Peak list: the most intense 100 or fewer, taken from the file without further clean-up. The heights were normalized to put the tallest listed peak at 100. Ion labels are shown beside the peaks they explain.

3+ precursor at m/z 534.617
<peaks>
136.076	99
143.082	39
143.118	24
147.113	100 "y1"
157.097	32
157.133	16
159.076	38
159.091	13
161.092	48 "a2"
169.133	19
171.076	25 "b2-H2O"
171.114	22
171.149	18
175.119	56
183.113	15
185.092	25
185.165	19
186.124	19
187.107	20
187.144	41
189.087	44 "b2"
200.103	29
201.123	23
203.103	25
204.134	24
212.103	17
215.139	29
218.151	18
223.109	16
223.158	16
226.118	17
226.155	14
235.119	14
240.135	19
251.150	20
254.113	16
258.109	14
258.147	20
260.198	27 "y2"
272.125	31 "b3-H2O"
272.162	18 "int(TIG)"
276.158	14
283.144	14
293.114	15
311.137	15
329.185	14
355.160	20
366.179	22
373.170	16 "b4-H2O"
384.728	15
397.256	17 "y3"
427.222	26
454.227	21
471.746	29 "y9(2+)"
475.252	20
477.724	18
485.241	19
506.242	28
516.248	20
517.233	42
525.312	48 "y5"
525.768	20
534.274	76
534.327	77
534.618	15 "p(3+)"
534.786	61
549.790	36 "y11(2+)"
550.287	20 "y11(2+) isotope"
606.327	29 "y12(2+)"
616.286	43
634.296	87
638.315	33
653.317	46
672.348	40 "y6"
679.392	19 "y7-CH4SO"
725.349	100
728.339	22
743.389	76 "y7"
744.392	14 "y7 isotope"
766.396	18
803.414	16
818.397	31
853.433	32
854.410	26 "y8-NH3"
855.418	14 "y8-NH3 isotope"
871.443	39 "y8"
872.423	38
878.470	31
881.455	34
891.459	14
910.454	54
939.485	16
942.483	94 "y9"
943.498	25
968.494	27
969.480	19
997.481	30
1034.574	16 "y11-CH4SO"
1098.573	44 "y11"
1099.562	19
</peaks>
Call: STTTIGVAQAM[Oxidation]GAHLK
ID confidence: almost certain, 99%
Other possibilities: none
Mods: oxidation on M11 | Elemental formula: C67H116N20O23S | Bonds covered: 11 of 15 | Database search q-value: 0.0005 | Order not fixed by the main ion series: S1-T2, G6-V7, G12-A13

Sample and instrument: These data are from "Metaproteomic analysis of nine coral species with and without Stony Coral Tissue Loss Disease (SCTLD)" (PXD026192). Recorded for this sample: organism: Meandrina meandrites; material: coral nubbin (tissue with skeleton). Digested with trypsin. Instrument used: Orbitrap Fusion Lumos.